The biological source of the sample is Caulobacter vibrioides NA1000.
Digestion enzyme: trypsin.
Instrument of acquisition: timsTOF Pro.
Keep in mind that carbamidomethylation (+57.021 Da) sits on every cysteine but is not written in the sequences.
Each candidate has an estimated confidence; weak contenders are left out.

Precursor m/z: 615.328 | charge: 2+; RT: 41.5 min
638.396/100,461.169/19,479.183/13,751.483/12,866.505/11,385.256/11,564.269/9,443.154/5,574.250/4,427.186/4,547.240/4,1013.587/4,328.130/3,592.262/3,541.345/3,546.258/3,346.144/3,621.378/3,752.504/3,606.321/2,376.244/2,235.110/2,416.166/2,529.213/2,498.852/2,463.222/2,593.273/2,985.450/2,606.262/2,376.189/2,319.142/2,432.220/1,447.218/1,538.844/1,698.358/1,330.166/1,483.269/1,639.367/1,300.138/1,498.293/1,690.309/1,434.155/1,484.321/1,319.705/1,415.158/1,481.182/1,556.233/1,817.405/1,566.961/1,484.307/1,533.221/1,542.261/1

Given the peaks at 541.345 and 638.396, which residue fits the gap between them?
The observed gap, 97.051, agrees with the residue mass of proline (P), 97.053.

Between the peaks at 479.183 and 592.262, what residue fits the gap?
The peaks are 113.079 apart, matching leucine or isoleucine (L/I) with residue mass 113.084.

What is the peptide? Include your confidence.
ESFDLPGVPLR
Estimated probability: 0.99
Not ruled out: none close

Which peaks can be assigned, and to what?
* 235.110 = internal SF
* 319.705 = y(6)^2
* 346.144 = b(3)-H2O
* 376.189 = internal FDL
* 376.244 = y(7)^2
* 385.256 = y(3)
* 461.169 = b(4)-H2O
* 463.222 = internal SFDL
* 479.183 = b(4)
* 484.321 = y(4)
* 498.293 = y(9)-H2O^2
* 541.345 = y(5)
* 564.269 = a(5)
* 574.250 = b(5)-H2O
* 592.262 = b(5)
* 606.321 = parent-H2O^2
* 621.378 = y(6)-NH3
* 638.396 = y(6)
* 751.483 = y(7)
* 866.505 = y(8)
* 1013.587 = y(9)

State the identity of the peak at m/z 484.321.
m/z 484.321 is due to y(4), that is, the last 4 residues (VPLR), charge 1+.

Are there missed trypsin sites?
None present.